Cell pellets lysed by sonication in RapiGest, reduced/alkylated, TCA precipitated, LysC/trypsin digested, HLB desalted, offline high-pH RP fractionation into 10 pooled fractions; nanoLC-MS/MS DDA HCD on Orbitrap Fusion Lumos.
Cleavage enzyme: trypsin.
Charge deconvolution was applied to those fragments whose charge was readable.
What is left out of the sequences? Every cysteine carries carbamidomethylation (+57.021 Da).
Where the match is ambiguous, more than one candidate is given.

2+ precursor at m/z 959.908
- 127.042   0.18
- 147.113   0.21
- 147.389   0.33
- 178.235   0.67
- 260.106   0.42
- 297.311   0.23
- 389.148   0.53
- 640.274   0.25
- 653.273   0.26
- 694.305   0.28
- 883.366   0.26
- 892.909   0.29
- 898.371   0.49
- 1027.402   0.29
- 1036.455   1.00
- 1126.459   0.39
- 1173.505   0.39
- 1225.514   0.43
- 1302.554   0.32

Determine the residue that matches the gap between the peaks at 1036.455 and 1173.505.
It works out to 137.050, which fits histidine (H) (residue mass 137.059).

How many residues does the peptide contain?
The peptide is 16 residues long.

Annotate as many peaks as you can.
147.113: y1 +K
694.305: y5
1036.455: y9
1173.505: y10 +H
1302.554: y11 +E
260.106: b2 +VC
389.148: b3 +E
883.366: b7
1126.459: b10 +GDA
1225.514: b11 +V

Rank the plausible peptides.
VCEIDEHGDAVCNCIK
Est. probability: 99%

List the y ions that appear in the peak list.
y1, y5, y9, y10 and y11.

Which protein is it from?
SPARC (LOC118269687, A0A9R0D5F5, Spodoptera frugiperda), residues 112 to 127 (not unique: other genes encoding it, 2).

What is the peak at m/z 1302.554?
At m/z 1302.554: y11, corresponding to the last 11 residues (EHGDAVCNCIK), charge 1+.

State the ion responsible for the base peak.
m/z 1036.455 corresponds to y9, i.e. the last 9 residues (GDAVCNCIK), charge 1+.